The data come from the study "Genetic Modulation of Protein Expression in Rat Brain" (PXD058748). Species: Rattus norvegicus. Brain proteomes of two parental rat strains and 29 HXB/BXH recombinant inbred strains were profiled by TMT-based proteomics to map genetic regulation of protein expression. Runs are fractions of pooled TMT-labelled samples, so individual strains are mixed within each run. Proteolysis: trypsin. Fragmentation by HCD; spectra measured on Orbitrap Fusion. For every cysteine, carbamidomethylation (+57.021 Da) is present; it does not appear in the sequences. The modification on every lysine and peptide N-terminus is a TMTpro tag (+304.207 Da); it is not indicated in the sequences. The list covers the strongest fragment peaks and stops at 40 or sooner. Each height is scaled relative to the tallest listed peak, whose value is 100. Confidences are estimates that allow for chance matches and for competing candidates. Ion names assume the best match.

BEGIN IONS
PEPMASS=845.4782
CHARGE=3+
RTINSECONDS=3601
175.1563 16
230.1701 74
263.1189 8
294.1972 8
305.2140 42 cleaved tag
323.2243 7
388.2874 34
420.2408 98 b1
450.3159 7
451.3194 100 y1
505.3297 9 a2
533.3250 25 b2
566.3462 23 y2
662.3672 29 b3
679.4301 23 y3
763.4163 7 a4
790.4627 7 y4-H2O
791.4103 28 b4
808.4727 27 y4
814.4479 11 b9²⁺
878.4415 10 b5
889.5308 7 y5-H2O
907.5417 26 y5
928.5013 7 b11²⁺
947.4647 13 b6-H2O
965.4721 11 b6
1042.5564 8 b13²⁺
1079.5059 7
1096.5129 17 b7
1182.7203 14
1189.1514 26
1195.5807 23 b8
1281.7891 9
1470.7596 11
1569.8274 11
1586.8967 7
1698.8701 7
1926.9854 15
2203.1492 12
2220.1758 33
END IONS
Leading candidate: DIEESSMVKVELDK [99%]
Monoisotopic mass: 2533.4131 Da
Precursor mass error: -0.1 ppm
Backbone bonds with an ion: 13 of 13
Protein match: Neurofilament medium polypeptide (Nefm, P12839)
Taxon: Rattus norvegicus
Neutral mass: 2533.413 Da
Residues whose order the peaks leave open: none